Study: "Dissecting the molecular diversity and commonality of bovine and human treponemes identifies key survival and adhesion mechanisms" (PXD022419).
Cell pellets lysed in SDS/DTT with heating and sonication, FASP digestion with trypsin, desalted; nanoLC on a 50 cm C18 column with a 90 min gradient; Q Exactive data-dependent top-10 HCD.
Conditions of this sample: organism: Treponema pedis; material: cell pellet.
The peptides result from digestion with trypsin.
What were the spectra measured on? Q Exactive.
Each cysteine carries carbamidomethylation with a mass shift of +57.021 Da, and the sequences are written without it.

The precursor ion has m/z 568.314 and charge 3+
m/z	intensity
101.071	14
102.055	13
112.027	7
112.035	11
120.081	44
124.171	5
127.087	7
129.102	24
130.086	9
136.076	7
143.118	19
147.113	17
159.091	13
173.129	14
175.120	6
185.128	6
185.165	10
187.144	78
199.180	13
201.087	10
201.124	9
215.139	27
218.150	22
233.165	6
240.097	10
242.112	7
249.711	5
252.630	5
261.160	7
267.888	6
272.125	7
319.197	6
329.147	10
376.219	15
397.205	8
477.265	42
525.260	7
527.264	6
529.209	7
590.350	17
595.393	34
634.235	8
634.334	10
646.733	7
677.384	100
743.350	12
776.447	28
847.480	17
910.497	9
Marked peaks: 101.071 immonium Q; 102.055 immonium E; 129.102 y1-H2O; 130.086 y1-NH3; 147.113 y1; 185.128 int(AL); 187.144 a2; 201.087 int(AE); 201.124 y2-NH3; 215.139 b2; 218.150 y2; 272.125 int(AEA); 319.197 y3; 329.147 int(EQA); 376.219 y4; 477.265 y5; 525.260 b5-H2O; 590.350 y6; 677.384 y7; 743.350 b7; 776.447 y8; 847.480 y9
Leading candidate: TLEQAEALAVSLTGTAK [99%]
Chemical formula: C73H127N19O27 | Calculated mass: 1701.9149 Da | Cleavages seen: 11 of 16 | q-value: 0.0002 | Neutral mass: 1701.920 Da